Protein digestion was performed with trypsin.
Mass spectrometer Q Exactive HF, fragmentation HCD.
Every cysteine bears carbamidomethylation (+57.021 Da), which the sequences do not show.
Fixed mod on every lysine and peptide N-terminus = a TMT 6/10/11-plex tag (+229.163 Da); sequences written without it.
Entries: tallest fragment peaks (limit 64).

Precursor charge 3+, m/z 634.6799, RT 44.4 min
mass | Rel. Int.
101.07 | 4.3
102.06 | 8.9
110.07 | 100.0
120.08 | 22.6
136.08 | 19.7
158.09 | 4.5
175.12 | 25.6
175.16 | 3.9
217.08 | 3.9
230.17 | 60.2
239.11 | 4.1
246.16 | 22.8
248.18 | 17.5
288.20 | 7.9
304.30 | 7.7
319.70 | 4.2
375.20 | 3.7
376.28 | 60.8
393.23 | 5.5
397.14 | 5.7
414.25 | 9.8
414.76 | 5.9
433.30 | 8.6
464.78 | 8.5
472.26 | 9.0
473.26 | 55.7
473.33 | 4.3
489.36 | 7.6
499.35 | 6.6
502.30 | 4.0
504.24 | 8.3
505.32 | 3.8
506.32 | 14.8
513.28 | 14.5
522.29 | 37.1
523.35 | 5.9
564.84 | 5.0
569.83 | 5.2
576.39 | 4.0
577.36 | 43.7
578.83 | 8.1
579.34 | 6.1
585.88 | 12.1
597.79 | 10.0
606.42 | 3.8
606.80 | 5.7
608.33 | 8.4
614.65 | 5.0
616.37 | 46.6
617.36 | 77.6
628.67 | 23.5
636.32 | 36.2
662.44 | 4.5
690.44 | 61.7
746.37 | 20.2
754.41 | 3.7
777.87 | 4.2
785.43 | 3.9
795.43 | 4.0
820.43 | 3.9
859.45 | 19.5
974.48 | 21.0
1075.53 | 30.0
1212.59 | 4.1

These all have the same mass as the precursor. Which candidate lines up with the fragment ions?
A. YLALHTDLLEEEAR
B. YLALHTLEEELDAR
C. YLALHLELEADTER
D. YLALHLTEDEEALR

A, that is, YLALHTDLLEEEAR. In terms of matched b and y ions, the counts are 18 for A, 12 for B, 9 for C and 10 for D.

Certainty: very strong
Marked peaks:
102.06,imm(E)
110.07,imm(H)
136.08,imm(Y)
158.09,y1-NH3
175.12,y1
217.08,int. TD
230.17,cleaved tag
239.11,int. HT
246.16,y2
375.20,y3
393.23,b1
414.25,b5++
464.78,b6++
504.24,y4
506.32,b2
513.28,b7-H2O++
522.29,b7++
569.83,b8-H2O++
577.36,b3
578.83,b8++
597.79,y10-H2O++
606.80,y10++
628.67,precursor-H2O+++
662.44,a4
690.44,b4
746.37,y6
859.45,y7
974.48,y8
1075.53,y9
1212.59,y10